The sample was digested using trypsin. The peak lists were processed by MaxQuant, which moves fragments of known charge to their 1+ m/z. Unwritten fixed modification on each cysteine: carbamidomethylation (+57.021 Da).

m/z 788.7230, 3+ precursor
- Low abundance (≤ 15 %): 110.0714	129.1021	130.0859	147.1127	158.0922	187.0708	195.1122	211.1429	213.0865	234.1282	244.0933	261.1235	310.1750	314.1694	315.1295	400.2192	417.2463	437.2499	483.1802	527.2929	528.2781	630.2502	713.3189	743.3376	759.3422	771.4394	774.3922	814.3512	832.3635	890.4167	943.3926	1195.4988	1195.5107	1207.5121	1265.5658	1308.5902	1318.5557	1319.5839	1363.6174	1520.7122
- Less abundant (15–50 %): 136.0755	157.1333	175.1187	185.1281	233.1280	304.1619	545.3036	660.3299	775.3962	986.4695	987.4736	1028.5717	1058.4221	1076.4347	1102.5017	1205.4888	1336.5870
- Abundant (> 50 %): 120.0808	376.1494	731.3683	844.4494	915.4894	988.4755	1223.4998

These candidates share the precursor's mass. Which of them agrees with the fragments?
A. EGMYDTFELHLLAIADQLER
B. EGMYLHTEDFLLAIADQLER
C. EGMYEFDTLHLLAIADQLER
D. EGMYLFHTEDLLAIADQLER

The answer is B. b and y ions matched to peaks: 13 for A, 15 for B, 13 for C and 13 for D.

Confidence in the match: almost certain
Peak identities: 175.1187 y1 | 304.1619 y2 | 417.2463 y3 | 545.3036 y4 | 660.3299 y5 | 731.3683 y6 | 844.4494 y7 | 915.4894 y8 | 1028.5717 y9 | 187.0708 b2 | 832.3635 b7 | 1076.4347 b9 | 1223.4998 b10 | 1336.5870 b11 | 1520.7122 b13 | 158.0922 y1-NH3 | 400.2192 y3-NH3 | 527.2929 y4-H2O | 528.2781 y4-NH3 | 814.3512 b7-H2O | 943.3926 b8-H2O | 1058.4221 b9-H2O | 1205.4888 b10-H2O | 1195.5107 a10 | 1308.5902 a11 | 157.1333 int LA-CO | 185.1281 int LA | 244.0933 int DQ | 315.1295 int ADQ | 483.1802 int HTED | 110.0714 H immonium | 120.0808 F immonium | 136.0755 Y immonium